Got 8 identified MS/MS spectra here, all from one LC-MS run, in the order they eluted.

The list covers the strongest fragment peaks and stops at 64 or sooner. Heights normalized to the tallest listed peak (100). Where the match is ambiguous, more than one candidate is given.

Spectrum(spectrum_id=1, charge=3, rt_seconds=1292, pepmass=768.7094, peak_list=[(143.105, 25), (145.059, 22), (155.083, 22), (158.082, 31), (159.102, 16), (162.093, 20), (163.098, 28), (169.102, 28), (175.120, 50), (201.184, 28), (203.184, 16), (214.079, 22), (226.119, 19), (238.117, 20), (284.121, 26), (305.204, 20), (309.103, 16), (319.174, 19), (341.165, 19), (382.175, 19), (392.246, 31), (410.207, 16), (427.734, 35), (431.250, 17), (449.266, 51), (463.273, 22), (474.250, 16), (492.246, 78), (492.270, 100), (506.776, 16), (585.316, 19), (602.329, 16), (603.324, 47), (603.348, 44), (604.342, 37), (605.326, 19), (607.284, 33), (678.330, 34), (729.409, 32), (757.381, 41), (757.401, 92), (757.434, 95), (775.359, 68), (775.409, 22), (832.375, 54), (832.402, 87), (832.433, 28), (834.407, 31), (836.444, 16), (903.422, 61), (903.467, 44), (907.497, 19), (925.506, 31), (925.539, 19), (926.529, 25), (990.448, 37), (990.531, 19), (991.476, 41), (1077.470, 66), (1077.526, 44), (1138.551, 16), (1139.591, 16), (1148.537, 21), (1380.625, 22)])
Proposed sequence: (itraq8)-SGPGPGPASGSASSAGPADSVMR (0.99)
Calculated mass: 2303.1119 Da
Share of listed intensity explained: 37%
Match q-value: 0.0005
Organism: Felis catus
Peak labels:
ion	m/z
y1	175.12
y4	492.27
y5	607.28
y6	678.33
y8	832.40
y9	903.42
y10	990.45
y12	1148.54
b1	392.25
b2	449.27
b4	603.35
b6	757.40
b8	925.51
y4-H2O	474.25
y4-NH3^2+	238.12
b2-H2O	431.25
b7-H2O	836.44
b8-H2O	907.50
int GPA	226.12
int PGPAS	410.21

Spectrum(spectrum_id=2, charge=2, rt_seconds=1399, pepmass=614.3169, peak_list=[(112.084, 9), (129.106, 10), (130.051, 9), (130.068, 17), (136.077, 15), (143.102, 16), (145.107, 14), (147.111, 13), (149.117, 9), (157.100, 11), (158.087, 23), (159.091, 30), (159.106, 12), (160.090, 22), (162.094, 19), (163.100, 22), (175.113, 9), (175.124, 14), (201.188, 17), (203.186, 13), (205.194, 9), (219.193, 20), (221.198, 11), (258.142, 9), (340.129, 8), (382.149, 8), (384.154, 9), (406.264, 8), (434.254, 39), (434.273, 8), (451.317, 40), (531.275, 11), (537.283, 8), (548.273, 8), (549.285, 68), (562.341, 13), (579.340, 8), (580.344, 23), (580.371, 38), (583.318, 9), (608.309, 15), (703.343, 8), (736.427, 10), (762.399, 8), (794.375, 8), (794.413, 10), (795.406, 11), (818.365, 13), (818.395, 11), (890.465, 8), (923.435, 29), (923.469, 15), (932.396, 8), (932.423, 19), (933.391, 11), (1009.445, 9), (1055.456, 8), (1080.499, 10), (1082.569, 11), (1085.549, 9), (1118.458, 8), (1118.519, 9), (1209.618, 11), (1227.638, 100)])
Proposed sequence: (itraq8)-EWAAQYR (0.90)
Calculated mass: 1226.6351 Da
Share of listed intensity explained: 23%
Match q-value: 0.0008
Organism: Felis catus
Peak labels:
ion	m/z
y4	537.28
y5	608.31
b1	434.25
b4	762.40
b5	890.47
a1	406.26
prec	1227.64
imm Y	136.08
imm W	159.09

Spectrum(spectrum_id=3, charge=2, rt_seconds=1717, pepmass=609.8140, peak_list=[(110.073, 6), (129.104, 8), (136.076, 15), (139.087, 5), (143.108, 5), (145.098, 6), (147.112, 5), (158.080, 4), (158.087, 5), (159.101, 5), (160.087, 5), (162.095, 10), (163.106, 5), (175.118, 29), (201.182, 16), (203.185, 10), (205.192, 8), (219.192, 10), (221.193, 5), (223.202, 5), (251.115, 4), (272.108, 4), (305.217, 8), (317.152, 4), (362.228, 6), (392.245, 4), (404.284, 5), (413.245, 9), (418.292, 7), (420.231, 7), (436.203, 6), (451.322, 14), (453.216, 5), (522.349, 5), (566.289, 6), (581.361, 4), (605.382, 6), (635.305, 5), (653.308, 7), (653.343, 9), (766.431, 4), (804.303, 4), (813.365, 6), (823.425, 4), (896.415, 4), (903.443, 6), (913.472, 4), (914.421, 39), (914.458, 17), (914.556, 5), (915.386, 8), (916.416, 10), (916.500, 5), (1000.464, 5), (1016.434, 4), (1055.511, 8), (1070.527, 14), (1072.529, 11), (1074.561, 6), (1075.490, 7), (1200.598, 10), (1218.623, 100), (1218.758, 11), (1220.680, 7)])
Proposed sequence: (itraq8)-TC(cam)SLFMR (0.90)
Calculated mass: 1217.6204 Da
Share of listed intensity explained: 28%
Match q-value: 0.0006
Organism: Felis catus
Peak labels:
ion	m/z
y1	175.12
y5	653.34
y6	813.37
b2	566.29
b5	913.47
y3-NH3	436.20
b3-H2O	635.31
prec	1218.62

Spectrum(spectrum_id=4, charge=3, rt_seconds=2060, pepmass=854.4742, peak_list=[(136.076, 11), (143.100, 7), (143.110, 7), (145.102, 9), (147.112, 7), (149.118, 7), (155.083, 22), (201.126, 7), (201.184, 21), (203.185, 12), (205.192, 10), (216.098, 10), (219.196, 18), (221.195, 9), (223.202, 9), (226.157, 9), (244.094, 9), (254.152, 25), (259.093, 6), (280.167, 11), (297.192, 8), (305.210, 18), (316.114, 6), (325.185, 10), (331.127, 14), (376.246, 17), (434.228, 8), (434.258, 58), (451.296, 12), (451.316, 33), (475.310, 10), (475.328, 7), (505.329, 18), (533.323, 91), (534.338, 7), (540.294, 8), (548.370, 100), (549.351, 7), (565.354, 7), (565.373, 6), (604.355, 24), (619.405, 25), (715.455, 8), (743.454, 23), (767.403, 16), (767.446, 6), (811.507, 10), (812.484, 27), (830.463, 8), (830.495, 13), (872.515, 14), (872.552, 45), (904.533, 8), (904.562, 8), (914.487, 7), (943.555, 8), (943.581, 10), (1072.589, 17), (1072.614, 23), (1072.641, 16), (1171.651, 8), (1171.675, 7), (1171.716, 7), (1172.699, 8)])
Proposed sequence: (itraq8)-EVPISLEVSQDSTPGVAPK(itraq8) (0.99)
Calculated mass: 2560.4210 Da
Share of listed intensity explained: 55%
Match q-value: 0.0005
Organism: Felis catus
Peak labels:
ion	m/z
y1	451.32
y2	548.37
y3	619.41
y6	872.55
b1	434.26
b2	533.32
b4	743.45
b5	830.50
b6	943.58
b7	1072.61
b8	1171.68
b5-H2O	812.48
a2	505.33
int PG	155.08
int SQ	216.10
int QD	244.09
int PGVA	325.19
int SQD	331.13
tag ion	305.21

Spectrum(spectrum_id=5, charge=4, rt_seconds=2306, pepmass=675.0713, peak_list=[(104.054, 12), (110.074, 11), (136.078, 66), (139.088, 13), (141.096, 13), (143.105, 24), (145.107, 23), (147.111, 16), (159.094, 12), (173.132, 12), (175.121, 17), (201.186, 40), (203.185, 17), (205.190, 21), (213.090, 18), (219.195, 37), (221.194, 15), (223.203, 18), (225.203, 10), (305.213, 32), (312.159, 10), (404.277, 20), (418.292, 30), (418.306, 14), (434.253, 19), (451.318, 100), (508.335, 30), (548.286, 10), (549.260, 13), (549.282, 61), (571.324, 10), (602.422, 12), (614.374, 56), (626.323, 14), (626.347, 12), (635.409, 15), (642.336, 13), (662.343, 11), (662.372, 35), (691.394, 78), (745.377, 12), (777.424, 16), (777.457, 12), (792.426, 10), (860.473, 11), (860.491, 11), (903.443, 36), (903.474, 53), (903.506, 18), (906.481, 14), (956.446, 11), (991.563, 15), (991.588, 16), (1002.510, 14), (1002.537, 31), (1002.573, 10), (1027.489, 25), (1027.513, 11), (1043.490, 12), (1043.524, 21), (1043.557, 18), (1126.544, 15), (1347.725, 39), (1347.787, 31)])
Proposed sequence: (itraq8)-EDLMGESLDNYVANTDNHSLR (0.90)
Calculated mass: 2696.2655 Da
Share of listed intensity explained: 22%
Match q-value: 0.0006
Organism: Felis catus
Peak labels:
ion	m/z
y1	175.12
y5	626.35
y8	956.45
y9	1027.49
y10	1126.54
b1	434.25
b2	549.28
b3	662.37
imm M	104.05
imm H	110.07
imm Y	136.08
tag ion	305.21

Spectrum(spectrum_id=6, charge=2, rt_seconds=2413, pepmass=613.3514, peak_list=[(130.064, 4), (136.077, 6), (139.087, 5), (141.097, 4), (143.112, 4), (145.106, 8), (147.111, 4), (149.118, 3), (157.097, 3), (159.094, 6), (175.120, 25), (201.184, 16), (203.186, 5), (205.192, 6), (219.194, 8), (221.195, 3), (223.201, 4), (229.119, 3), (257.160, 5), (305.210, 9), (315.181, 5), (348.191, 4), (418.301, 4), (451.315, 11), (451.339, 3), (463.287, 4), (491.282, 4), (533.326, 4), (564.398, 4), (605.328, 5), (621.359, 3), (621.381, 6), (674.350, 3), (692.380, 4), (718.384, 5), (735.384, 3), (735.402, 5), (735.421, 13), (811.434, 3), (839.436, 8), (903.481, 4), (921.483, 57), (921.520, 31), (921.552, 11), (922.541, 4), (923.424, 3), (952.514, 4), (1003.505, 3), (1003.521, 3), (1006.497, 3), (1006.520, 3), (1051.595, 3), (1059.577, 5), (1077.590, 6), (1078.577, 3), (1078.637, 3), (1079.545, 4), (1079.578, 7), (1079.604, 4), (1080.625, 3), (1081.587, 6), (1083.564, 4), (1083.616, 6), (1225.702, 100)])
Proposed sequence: (itraq8)-WNSFLVR (0.99)
Calculated mass: 1224.6922 Da
Share of listed intensity explained: 37%
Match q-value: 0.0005
Organism: Felis catus
Peak labels:
ion	m/z
y1	175.12
y5	621.38
y6	735.42
b1	491.28
b2	605.33
b3	692.38
b4	839.44
b5	952.51
b6	1051.60
y2-NH3	257.16
y6-NH3	718.38
b3-H2O	674.35
prec	1225.70
imm W	159.09

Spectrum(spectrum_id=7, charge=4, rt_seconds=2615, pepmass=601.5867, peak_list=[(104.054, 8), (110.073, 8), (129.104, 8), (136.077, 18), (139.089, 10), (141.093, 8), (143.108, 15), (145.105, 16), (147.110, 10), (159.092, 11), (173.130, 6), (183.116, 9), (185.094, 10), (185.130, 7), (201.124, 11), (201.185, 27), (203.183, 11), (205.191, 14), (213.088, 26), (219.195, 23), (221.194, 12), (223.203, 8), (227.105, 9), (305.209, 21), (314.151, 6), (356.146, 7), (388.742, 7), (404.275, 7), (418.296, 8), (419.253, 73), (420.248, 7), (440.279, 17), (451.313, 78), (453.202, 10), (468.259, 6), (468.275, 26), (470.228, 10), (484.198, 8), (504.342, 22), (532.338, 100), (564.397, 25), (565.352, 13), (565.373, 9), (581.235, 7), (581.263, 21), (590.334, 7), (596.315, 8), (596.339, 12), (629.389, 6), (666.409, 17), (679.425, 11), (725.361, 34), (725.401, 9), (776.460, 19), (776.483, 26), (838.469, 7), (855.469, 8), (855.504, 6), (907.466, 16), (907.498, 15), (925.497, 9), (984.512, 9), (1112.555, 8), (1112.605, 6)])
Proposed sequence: (itraq8)-NLPPEEQMISALPDIK(itraq8) (0.99)
Calculated mass: 2402.3341 Da
Share of listed intensity explained: 42%
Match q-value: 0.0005
Organism: Felis catus
Peak labels:
ion	m/z
y1	451.31
y2	564.40
y3	679.43
y4	776.48
y4^2+	388.74
b1	419.25
b2	532.34
b3	629.39
b5	855.47
b6	984.51
b7	1112.61
b5-NH3	838.47
a2	504.34
int PEE	356.15
int PEEQ	484.20
imm M	104.05
tag ion	305.21

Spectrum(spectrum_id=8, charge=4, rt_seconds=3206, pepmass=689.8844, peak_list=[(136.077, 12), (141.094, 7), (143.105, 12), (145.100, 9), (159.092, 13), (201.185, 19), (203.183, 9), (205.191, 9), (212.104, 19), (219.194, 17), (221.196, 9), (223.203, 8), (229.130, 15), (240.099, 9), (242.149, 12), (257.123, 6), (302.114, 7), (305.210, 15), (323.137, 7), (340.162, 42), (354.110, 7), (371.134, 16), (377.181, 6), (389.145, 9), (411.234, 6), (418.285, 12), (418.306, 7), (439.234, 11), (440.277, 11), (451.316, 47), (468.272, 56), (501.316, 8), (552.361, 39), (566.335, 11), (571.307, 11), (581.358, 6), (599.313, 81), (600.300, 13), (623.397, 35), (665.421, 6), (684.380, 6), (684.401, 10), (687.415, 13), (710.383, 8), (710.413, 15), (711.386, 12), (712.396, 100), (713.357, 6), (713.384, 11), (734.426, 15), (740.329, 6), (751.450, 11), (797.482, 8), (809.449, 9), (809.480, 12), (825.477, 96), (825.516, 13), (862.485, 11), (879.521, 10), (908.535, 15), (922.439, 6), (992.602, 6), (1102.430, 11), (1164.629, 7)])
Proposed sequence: (itraq8)-YMLLPNQVWDSIIQQATK(itraq8) (0.99)
Calculated mass: 2755.5192 Da
Share of listed intensity explained: 59%
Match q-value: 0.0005
Organism: Felis catus
Peak labels:
ion	m/z
y1	451.32
y2	552.36
y3	623.40
y4	751.45
y5	879.52
y6	992.60
b1	468.27
b2	599.31
b3	712.40
b4	825.48
b7	1164.63
y4-NH3	734.43
y5-NH3	862.49
a1	440.28
a3	684.40
a4	797.48
int IQ	242.15
int QQ	257.12
int WDS-H2O	371.13
int WDS	389.15
int PNQVWD	740.33
imm Y	136.08
imm W	159.09
tag ion	305.21

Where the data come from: Organism: Felis catus. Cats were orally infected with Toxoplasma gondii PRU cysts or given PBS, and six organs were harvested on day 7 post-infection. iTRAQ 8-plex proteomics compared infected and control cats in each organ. Sample details: time: 7 days post-infection. Digestion enzyme: trypsin. The data come from TripleTOF 5600.